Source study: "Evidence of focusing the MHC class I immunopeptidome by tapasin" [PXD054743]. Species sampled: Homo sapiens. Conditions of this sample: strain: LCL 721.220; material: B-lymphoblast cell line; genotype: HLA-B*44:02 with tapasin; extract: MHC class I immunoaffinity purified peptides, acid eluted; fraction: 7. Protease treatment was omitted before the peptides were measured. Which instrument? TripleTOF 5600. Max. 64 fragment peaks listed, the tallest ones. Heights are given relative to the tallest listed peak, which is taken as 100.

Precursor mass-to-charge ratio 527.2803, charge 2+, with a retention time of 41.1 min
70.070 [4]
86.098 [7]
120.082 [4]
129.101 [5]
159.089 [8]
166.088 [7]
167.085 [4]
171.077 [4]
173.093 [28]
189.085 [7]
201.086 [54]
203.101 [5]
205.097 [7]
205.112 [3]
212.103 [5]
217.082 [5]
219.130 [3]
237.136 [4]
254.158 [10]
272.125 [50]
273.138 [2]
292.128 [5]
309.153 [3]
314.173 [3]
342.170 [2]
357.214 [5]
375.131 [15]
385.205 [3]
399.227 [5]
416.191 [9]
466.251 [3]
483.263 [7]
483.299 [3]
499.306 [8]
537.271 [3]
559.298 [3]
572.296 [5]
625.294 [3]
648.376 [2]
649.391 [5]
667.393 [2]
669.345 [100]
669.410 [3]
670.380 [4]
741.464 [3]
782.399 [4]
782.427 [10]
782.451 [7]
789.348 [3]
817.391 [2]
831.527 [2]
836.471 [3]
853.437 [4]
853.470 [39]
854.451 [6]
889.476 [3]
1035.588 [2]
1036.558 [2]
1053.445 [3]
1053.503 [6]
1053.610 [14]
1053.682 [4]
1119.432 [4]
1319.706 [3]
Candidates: {"AEALPRPNW": 0.99}
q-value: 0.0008
Protein: Transmembrane protein 131 (TMEM131, Q92545)
Order taken from the database: A1-E2, P7-N8
Fragment ions: 205.097 = y1 | 416.191 = y3 | 572.296 = y4 | 669.345 = y5 | 782.427 = y6 | 853.470 = y7 | 201.086 = b2 | 272.125 = b3 | 385.205 = b4 | 173.093 = a2 | 357.214 = a4 | 212.103 = int. PN | 254.158 = int. PR | 314.173 = int. EAL | 86.098 = immonium L/I | 159.089 = immonium W